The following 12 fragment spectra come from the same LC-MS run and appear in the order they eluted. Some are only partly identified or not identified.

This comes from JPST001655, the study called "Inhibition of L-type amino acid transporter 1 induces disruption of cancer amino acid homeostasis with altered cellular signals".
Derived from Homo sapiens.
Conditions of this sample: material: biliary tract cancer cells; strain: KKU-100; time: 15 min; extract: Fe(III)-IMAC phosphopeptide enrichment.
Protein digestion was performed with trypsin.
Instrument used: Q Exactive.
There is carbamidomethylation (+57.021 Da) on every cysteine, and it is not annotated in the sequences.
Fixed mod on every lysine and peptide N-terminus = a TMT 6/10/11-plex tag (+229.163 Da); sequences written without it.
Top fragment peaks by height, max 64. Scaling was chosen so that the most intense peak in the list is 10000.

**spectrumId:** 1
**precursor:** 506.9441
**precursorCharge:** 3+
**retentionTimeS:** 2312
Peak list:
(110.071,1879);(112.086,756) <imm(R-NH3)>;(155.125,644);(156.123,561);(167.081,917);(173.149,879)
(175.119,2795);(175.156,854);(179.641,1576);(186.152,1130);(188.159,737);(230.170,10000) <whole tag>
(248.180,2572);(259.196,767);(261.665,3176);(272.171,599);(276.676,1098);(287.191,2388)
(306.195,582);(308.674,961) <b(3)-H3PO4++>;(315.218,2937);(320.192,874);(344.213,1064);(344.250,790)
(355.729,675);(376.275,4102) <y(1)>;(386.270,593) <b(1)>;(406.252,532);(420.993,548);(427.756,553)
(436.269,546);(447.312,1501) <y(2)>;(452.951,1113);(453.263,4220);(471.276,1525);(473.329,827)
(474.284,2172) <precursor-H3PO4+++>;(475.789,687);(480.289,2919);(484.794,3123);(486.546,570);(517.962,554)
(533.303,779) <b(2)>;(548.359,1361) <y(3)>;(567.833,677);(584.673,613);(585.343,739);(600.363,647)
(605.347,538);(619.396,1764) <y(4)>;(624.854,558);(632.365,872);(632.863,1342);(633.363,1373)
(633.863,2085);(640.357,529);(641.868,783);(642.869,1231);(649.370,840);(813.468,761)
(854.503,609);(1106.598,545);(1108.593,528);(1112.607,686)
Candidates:
1) RM(ox)T(ph)SVATAK: 85%
2) RM(ox)TS(ph)VATAK: 5%
The site of the modification is ambiguous.

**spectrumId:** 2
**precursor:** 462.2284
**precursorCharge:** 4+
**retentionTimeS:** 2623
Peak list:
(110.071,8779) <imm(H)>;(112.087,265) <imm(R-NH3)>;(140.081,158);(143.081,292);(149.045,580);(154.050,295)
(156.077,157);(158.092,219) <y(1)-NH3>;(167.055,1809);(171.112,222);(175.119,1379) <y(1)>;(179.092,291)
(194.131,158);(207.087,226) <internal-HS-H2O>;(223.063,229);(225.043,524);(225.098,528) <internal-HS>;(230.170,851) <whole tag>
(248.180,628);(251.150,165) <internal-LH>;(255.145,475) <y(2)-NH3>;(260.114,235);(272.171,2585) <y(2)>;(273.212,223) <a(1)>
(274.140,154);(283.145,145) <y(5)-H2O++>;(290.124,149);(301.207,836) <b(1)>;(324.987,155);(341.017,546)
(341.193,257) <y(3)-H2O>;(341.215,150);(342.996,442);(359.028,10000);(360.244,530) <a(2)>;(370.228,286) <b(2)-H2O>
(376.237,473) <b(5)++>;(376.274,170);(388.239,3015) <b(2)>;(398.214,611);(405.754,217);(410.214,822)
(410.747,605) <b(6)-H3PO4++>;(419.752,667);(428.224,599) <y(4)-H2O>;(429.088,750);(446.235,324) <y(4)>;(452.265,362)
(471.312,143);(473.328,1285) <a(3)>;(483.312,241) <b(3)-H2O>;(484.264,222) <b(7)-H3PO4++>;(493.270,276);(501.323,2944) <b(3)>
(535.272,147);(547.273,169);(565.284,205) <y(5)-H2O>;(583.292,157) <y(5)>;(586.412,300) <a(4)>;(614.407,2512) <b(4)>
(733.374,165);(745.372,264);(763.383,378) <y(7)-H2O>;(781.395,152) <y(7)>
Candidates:
1) ASLLHS(ph)M(ox)PTHSSPR: 55%
2) ASLLHSM(ox)PTHSS(ph)PR: 35%
The site of the modification is ambiguous.

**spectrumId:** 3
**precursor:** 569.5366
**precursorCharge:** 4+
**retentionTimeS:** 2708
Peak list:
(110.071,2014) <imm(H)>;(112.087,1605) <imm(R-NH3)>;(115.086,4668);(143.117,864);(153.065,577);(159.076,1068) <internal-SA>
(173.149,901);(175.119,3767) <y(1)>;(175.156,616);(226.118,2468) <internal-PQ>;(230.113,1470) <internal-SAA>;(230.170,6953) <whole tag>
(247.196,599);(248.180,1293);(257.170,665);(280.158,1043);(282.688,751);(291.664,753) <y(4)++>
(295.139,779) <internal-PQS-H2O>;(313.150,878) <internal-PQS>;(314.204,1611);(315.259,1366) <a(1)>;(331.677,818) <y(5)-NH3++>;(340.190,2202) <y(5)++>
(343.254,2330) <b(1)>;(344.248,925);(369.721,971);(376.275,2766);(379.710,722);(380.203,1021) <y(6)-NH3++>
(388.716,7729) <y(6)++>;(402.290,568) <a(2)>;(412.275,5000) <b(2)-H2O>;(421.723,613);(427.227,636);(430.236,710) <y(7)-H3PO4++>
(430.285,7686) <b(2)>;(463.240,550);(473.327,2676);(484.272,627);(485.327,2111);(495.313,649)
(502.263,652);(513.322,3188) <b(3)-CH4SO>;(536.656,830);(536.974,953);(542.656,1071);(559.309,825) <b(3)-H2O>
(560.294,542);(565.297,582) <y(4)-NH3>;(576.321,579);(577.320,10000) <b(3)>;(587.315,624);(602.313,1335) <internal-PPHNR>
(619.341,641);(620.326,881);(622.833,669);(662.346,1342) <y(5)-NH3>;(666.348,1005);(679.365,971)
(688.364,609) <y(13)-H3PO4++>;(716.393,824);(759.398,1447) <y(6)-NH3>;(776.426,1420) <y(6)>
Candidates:
1) LSM(ox)PQSAAVSTT(ph)PPHNRR: 70%
2) LSM(ox)PQS(ph)AAVSTTPPHNRR: 15%
3) LSM(ox)PQSAAVS(ph)TTPPHNRR: 10%
The site of the modification is ambiguous.

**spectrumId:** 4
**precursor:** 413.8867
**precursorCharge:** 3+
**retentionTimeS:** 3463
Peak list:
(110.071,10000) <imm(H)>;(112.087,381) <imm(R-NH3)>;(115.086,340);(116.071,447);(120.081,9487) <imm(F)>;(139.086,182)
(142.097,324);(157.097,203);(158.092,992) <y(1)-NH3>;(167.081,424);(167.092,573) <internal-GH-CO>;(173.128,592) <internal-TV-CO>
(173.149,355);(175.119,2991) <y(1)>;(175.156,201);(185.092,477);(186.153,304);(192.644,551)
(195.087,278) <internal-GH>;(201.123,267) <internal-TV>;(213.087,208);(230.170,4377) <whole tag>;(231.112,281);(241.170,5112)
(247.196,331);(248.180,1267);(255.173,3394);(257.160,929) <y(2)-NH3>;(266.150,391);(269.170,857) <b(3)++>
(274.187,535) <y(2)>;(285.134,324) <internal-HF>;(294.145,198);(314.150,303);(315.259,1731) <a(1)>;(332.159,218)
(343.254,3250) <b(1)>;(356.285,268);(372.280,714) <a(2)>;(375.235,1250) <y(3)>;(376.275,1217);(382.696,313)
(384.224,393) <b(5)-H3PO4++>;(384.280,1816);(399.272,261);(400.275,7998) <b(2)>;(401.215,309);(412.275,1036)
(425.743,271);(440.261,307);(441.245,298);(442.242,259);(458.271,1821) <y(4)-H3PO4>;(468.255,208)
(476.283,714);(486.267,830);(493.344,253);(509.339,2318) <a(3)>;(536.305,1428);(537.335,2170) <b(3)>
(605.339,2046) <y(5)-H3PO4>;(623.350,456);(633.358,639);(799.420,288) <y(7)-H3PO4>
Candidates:
1) LGHFT(ph)TVR: 99%

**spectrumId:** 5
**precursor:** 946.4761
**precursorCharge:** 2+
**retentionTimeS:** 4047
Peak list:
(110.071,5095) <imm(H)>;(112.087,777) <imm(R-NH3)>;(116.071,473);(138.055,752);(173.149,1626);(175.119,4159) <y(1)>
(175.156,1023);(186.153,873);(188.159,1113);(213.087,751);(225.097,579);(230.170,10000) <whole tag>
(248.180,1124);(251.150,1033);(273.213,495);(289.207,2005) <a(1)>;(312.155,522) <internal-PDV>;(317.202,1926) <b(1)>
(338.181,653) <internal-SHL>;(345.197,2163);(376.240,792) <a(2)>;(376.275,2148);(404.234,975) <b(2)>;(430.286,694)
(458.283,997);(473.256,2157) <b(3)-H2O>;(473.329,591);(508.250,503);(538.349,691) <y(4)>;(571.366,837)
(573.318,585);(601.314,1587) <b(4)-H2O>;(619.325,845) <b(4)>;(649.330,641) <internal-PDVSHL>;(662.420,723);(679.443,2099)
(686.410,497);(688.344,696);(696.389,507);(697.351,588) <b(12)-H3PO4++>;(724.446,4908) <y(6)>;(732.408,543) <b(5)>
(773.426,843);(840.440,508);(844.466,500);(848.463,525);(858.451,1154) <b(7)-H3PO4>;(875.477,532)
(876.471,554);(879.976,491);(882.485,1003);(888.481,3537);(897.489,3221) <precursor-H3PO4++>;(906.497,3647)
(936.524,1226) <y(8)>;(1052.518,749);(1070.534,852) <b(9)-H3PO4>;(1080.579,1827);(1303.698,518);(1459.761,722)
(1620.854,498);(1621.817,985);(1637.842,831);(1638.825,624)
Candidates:
1) SSSQLGS(ph)PDVSHLIR: 90%
2) SSS(ph)QLGSPDVSHLIR: 10%
The site of the modification is ambiguous.

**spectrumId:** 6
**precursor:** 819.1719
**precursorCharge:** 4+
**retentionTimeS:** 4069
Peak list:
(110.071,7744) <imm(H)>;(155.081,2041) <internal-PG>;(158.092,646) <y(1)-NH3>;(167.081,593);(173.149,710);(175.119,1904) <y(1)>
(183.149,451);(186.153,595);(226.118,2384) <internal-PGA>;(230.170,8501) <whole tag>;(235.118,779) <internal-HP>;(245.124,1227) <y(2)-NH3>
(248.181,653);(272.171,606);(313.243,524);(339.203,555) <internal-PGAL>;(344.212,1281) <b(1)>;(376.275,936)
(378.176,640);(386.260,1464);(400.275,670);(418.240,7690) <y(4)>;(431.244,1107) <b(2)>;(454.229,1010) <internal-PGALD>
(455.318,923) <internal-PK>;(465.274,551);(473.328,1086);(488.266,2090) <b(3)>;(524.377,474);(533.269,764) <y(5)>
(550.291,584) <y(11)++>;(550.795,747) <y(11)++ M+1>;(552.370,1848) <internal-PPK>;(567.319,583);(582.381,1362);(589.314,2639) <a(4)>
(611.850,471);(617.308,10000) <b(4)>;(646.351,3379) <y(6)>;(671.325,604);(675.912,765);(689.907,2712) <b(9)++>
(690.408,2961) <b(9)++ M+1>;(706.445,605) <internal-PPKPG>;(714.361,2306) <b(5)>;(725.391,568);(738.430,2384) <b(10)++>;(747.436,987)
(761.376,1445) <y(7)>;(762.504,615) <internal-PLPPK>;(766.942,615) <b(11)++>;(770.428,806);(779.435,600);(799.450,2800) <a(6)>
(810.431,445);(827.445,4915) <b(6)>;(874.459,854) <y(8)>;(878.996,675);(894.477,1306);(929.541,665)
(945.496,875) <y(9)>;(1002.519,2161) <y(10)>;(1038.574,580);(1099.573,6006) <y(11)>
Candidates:
1) NSGEPLPPKPGPGS(ph)PSHPGALDLDGVSR: 60%
2) NSGEPLPPKPGPGSPS(ph)HPGALDLDGVSR: 40%
The site of the modification is ambiguous.

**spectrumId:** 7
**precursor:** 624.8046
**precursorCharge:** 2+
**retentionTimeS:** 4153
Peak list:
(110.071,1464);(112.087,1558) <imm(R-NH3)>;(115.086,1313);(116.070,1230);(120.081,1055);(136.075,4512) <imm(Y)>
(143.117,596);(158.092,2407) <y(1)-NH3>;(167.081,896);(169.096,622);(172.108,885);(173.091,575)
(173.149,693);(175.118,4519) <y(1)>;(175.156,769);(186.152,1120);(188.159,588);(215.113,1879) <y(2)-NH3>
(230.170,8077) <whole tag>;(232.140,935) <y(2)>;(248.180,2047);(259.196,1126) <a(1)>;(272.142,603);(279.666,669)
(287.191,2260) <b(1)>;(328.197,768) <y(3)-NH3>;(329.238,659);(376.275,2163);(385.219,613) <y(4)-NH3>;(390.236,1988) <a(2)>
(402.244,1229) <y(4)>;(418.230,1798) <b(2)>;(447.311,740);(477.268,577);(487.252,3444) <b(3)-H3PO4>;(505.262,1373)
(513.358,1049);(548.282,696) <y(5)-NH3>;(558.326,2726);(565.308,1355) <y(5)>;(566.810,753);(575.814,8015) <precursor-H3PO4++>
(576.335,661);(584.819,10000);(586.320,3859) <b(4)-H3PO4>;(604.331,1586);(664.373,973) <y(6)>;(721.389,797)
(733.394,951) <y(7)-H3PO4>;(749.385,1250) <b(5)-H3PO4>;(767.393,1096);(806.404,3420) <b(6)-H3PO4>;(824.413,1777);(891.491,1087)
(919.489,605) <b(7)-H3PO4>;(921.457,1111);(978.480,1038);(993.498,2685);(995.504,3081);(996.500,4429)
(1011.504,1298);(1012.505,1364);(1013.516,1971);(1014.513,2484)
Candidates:
1) GMS(ph)VYGLGR: 99%

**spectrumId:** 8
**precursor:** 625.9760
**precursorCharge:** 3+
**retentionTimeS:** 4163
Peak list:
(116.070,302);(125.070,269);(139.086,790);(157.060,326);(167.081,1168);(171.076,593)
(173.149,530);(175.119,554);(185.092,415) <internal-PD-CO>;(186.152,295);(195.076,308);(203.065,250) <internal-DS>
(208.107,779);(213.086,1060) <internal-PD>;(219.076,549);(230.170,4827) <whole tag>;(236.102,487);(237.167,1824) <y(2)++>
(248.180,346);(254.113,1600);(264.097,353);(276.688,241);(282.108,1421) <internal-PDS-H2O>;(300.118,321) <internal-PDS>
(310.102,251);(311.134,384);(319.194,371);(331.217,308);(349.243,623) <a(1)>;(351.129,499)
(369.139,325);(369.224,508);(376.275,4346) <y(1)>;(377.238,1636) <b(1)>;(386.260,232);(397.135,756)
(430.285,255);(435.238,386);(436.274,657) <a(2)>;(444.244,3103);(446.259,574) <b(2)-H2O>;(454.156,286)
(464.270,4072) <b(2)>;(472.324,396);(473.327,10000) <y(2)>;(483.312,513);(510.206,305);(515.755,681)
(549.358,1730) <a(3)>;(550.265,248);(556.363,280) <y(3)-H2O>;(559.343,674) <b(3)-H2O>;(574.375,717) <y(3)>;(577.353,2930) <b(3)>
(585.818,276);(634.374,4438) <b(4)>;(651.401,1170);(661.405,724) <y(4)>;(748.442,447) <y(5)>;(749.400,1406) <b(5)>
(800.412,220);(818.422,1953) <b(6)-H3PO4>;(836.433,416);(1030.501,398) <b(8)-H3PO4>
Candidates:
1) FSIGDS(ph)PDSSTPK: 98%

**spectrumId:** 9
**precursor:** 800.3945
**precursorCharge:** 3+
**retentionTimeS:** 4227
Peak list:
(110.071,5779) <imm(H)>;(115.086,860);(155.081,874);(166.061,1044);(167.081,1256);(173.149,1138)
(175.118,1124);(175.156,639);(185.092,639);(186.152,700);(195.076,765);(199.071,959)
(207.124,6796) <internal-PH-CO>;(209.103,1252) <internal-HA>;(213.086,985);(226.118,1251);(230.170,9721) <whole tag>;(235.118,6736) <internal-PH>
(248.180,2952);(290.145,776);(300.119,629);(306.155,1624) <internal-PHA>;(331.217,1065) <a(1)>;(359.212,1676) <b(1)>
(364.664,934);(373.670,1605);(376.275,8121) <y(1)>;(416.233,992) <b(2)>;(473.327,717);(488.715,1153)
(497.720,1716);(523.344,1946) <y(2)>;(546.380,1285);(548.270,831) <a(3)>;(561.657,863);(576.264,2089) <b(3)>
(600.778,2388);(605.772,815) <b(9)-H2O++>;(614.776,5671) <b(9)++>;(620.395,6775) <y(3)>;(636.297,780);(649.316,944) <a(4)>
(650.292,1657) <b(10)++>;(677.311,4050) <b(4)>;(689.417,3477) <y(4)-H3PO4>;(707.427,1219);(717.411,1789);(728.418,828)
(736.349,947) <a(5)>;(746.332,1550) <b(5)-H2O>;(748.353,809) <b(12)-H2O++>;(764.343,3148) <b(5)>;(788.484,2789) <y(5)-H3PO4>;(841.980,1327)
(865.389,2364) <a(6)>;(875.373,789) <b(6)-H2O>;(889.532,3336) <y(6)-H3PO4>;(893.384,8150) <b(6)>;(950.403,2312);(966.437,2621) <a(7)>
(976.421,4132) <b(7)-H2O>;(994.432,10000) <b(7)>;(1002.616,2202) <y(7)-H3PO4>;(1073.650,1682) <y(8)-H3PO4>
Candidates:
1) EGCTSETPHALTVS(ph)PFK: 60%
2) EGCTSETPHALT(ph)VSPFK: 40%
The site of the modification is ambiguous.

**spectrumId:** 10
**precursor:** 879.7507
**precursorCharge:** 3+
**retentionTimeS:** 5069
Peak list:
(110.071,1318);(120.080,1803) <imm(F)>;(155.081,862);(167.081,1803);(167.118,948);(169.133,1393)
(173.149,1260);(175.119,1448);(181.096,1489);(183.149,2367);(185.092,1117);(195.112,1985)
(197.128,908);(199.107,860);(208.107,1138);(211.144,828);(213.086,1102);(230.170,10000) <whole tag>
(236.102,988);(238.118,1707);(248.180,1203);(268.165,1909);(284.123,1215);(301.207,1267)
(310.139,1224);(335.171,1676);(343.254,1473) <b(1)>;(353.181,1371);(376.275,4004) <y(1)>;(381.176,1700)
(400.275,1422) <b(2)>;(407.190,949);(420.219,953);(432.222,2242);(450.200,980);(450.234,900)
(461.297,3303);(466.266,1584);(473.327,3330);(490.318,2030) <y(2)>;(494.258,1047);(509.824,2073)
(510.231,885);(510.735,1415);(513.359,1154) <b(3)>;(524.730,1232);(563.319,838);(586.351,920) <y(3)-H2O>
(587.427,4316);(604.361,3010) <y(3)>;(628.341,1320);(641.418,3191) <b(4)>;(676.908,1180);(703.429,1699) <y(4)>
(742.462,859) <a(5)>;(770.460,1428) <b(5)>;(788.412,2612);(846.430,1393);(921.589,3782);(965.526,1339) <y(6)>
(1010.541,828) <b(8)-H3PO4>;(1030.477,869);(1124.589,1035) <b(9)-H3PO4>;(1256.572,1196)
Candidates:
1) LGLQEGS(ph)NNSS(ph)PVDFVNNK: 75%
2) LGLQEGS(ph)NNS(ph)SPVDFVNNK: 20%
3) LGLQEGSNNS(ph)S(ph)PVDFVNNK: 5%
The site of the modification is ambiguous.

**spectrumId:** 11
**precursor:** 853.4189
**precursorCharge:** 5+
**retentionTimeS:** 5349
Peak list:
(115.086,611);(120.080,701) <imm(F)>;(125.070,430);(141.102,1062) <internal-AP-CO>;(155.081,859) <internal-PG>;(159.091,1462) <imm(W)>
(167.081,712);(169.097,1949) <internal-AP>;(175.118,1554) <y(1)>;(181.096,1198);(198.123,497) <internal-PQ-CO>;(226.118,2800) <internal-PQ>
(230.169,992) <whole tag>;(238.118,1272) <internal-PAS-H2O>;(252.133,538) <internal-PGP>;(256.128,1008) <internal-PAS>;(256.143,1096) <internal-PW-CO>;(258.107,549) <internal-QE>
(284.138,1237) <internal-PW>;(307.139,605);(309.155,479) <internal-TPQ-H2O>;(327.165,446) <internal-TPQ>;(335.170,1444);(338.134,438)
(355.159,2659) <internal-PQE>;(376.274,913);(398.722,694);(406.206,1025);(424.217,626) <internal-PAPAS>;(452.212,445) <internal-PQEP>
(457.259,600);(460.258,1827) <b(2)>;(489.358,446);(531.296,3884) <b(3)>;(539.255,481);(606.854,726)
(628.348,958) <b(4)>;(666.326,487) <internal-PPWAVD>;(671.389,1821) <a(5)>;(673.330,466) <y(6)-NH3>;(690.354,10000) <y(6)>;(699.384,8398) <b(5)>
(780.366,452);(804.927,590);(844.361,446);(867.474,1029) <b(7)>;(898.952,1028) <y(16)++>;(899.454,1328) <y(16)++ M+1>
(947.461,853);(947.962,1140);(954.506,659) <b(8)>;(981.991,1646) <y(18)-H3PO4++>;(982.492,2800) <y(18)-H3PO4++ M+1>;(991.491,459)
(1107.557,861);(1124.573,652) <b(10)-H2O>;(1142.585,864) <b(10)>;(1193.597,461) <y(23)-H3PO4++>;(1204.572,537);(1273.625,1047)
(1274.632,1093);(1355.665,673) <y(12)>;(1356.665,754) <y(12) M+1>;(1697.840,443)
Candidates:
1) TEAPAPASSTPQEPWPGPTAPS(ph)PTSRPPWAVDPAFAER: 85%

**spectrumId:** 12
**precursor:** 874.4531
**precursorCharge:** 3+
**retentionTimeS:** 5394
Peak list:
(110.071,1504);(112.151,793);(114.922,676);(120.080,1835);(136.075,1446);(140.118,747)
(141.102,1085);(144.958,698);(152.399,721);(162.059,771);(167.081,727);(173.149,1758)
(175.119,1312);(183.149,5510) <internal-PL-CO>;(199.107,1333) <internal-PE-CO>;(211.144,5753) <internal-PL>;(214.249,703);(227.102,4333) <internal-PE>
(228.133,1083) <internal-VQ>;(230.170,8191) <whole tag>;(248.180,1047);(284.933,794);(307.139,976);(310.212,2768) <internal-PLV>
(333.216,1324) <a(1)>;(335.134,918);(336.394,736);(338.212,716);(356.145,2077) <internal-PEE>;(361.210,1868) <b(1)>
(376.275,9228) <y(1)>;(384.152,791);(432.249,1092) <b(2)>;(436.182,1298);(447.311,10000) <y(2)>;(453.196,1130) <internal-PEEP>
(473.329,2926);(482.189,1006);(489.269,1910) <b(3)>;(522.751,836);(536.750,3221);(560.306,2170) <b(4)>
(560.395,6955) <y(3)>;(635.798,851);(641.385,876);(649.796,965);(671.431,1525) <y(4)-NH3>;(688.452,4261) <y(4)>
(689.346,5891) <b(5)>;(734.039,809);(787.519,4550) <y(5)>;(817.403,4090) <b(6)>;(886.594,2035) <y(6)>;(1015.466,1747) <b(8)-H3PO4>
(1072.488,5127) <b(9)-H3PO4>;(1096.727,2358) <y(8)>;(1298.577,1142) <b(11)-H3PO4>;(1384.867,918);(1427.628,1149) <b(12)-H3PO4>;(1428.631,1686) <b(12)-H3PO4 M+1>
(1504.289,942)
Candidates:
1) MAGAEQES(ph)GPEEPLVVQLAK: 90%